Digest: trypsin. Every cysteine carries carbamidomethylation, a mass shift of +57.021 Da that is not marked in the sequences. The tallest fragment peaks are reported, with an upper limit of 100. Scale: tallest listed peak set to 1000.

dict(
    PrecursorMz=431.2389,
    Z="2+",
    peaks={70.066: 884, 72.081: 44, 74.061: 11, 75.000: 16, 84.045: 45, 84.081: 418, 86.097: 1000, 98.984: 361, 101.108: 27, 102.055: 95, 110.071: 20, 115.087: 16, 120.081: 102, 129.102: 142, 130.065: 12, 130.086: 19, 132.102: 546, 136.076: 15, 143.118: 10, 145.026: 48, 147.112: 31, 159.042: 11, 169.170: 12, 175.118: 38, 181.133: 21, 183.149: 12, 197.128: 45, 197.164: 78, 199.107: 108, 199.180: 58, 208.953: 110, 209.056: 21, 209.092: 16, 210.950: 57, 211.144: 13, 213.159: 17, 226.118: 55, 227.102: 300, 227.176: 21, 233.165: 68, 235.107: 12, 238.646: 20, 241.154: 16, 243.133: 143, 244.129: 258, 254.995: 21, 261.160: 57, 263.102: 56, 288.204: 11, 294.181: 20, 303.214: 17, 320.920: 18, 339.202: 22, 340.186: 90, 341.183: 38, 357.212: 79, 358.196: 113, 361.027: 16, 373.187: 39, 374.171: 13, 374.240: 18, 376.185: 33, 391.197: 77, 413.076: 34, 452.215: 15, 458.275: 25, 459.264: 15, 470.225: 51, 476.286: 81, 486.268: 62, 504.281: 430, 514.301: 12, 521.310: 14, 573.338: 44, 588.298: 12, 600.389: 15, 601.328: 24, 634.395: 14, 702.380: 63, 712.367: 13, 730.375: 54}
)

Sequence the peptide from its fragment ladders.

Precursor record: m/z 431.2389 | charge 2+ | neutral mass 860.463 Da.

The b ions, taken from the N-terminus, build up from a proton (1.007):
b2 244.129: +243.122 = maybe D + K, or R + S; order not shown
b3 391.197: +147.068 = F
b4 504.281: +113.084 = L/I
b5 601.328: +97.047 = P
b6 730.375: +129.047 = E
Step from the final b ion to the whole peptide (MH+ - H2O): 113.08 = L/I

Result: [243.122]FLPEL, incomplete where a mass is shown. L is written for L/I.

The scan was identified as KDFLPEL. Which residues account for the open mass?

KD accounts for the 243.122 gap (calc. 243.122).
Calculated mass 860.464 Da; observed 860.463 Da.

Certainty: 98%
Fragment annotation: L/I immonium = 86.097; P immonium = 70.066; y1 = 132.102; b4 = 504.281; K-NH3 immonium = 84.081; b2-NH3 = 227.102; b2 = 244.129; y2-H2O = 243.133; y3 = 358.196; F immonium = 120.081; E immonium = 102.055; y3-H2O = 340.186; a4 = 476.286; b3 = 391.197; internal FL-CO = 233.165; a6 = 702.380; b4-H2O = 486.268; internal FL = 261.160; internal DF = 263.102; b2-H2O = 226.118; b6 = 730.375; E-H2O immonium = 84.045; a5 = 573.338; b3-H2O = 373.187; internal DFL = 376.185; a1 = 101.108; b5 = 601.328; internal LP = 211.144; b6-H2O = 712.367; b3-NH3 = 374.171; internal LP-CO = 183.149; internal DF-CO = 235.107